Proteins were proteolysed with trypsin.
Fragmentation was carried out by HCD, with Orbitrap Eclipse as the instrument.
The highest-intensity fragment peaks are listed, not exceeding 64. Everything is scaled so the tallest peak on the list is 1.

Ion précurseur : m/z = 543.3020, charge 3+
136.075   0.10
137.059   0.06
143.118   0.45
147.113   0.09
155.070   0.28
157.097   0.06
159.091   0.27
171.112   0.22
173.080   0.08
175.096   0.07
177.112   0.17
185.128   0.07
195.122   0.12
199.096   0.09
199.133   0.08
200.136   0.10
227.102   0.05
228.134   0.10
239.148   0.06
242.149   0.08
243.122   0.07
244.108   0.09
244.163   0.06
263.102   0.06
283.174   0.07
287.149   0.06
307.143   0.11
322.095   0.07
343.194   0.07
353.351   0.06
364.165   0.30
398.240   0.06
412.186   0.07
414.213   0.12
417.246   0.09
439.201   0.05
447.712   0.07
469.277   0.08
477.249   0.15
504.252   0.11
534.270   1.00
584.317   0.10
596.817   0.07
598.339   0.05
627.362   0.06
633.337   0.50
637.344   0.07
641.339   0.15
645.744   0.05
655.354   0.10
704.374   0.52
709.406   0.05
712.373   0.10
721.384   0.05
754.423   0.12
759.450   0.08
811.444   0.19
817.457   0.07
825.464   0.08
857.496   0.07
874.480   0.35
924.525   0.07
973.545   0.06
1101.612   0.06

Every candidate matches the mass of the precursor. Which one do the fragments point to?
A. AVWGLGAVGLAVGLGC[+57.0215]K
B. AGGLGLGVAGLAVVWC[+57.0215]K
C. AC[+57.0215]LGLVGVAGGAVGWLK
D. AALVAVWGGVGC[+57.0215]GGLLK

AVWGLGAVGLAVGLGC[+57.0215]K, listed as A.

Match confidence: 99%
What each peak is: y(1) (147.11), y(2) (307.14), y(3) (364.17), y(4) (477.25), y(5) (534.27), y(6) (633.34), y(7) (704.37), y(8) (817.46), y(9) (874.48), y(10) (973.55), y(12) (1101.61), b(2) (171.11), b(4) (414.21), b(6) (584.32), b(7) (655.35), b(8) (754.42), b(9) (811.44), b(10) (924.53), b(7)-H2O (637.34), a(2) (143.12), a(7) (627.36), internal VG (157.10), internal LA (185.13), internal GLG (228.13), internal LGA (242.15), internal WG (244.11), W immonium (159.09)